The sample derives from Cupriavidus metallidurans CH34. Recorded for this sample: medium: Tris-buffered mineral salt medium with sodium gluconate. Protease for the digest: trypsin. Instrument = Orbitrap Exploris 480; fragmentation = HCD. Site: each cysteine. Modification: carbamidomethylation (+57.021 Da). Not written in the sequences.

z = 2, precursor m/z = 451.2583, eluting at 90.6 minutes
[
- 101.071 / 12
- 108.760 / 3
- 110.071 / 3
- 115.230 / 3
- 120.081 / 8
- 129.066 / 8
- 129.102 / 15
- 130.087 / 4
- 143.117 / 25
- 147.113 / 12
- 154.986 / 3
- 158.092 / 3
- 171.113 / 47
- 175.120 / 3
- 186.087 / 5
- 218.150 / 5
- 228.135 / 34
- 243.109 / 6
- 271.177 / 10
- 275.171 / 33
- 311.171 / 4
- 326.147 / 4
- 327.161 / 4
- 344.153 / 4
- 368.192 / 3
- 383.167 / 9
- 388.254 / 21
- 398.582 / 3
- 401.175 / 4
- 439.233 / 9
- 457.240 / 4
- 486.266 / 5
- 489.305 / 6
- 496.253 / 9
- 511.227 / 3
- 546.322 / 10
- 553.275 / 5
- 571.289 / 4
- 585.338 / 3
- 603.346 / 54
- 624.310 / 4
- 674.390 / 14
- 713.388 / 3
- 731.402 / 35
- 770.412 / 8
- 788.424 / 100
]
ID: LGGAGGTIGAK
Assignment confidence: 0.99
Not ruled out: none found
Modified residues: none
Calculated mass: 900.5029 Da
Precursor error: -0.9 ppm
Backbone bonds with an ion: 10 of 10
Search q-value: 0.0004
Source protein: Extra-cytoplasmic Solute Receptor (bug, Q1LS60)
Position in protein: 70-80
Neutral mass: 900.502 Da
Cleavage: one end was not made by the enzyme
Order not shown by the fragments: none
Peak assignments:
mz,ion
788.424,y10
603.346,y7
171.113,b2
731.402,y9
228.135,b3
275.171,y3
143.117,a2
388.254,y4
129.102,y1-H2O
674.390,y8
147.113,y1
101.071,internal-GA-CO
546.322,y6
496.253,b7-H2O
129.066,internal-GA
770.412,y10-H2O
489.305,y5
243.109,internal-GGAG
218.150,y2
186.087,internal-GGA
130.087,y1-NH3
713.388,y9-H2O
585.338,y7-H2O